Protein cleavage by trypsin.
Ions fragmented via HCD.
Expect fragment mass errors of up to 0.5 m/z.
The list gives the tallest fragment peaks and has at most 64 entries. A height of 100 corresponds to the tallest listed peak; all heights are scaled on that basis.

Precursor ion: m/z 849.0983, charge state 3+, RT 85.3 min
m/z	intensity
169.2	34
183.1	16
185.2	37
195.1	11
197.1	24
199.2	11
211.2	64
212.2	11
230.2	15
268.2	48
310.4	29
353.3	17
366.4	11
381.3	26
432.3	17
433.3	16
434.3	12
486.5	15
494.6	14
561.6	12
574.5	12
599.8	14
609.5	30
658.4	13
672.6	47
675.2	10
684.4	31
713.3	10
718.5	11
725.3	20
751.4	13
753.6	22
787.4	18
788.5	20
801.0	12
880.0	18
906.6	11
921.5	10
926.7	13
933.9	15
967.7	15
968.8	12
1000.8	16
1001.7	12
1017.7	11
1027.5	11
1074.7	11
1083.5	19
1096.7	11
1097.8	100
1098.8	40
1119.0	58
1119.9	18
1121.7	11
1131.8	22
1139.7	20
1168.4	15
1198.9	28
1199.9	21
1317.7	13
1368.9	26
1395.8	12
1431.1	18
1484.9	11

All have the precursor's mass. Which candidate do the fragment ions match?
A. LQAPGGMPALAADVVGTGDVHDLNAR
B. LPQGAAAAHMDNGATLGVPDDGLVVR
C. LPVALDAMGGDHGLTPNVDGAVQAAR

Choose C, LPVALDAMGGDHGLTPNVDGAVQAAR.

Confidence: firm, 99%
Identified fragments:
211.2,b2
310.4,b3
381.3,b4
494.6,b5
609.5,b6
672.6,y7
725.3,b15^2
753.6,y15^2
787.4,y8
933.9,y19^2
1000.8,y10
1097.8,y11
1098.8,y11 isotope
1119.0,y23^2
1168.4,y24^2
1198.9,y12
1199.9,y12 isotope
1368.9,y14